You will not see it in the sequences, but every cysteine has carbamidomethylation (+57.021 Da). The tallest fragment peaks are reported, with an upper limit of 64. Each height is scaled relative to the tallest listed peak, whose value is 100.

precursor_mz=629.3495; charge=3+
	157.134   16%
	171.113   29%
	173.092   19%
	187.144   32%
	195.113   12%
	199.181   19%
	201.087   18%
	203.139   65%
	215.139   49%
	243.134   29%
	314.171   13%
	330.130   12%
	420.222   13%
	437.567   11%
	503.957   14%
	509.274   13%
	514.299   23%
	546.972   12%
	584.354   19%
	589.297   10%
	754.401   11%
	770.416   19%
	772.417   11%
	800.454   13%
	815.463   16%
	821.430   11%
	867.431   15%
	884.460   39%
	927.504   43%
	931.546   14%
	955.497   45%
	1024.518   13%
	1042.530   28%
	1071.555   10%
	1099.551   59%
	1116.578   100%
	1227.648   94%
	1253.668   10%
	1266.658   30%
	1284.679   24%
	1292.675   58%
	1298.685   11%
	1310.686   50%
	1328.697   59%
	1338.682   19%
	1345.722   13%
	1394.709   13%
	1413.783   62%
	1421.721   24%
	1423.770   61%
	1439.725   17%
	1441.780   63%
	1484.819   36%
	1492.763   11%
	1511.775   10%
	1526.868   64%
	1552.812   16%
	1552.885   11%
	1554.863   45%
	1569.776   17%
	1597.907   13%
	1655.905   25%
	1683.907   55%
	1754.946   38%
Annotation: 171.113: b2, 173.092: EA-28 internal, 187.144: TL-28 internal, 201.087: EA internal, 203.139: y2, 215.139: TL internal, 243.134: LE internal, 314.171: y3-18, 584.354: b5, 770.416: b7, 867.431: b8-17, 884.460: b8, 927.504: a9, 931.546: y9, 955.497: b9, 1024.518: b10-18, 1042.530: b10, 1071.555: a11, 1099.551: b11, 1227.648: b12, 1284.679: y13-18, 1310.686: b13-18, 1328.697: b13, 1413.783: a14, 1423.770: b14-18, 1441.780: b14, 1526.868: a15, 1554.863: b15, 1655.905: a16, 1683.907: b16, 1754.946: b17
Interpretation: AVERKEGNASGKTLLEAL
Confidence: confident, 99%
Could also be: n/a
Chemical formula: C80H140N24O28 | Calculated monoisotopic mass: 1885.0269 Da | Intensity explained: 66% | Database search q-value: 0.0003 | Source protein: Elongation factor 1-alpha (eef-1A.1, P53013) | Position in protein: 215-232 | Protein's organism: Caenorhabditis elegans | Observed mass: 1885.027 Da | Order taken from the database: A1-V2, E3-K5, E6-G7

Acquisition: Species sampled: Caenorhabditis elegans. Experimental condition: strain: syp-4::ha(ie29); gfp::cosa-1(meIs8); genotype: HA-tagged SYP-4, GFP-tagged COSA-1; material: meiotic nuclei from germline; time: young adult (48 hours after L1); medium: peptone-enriched nematode growth medium with E. coli OP50; treatment: bait: anti-HA antibody (SYP-4::HA); extract: anti-HA immunoprecipitation, in-gel digestion. The proteins were cleaved with chymotrypsin.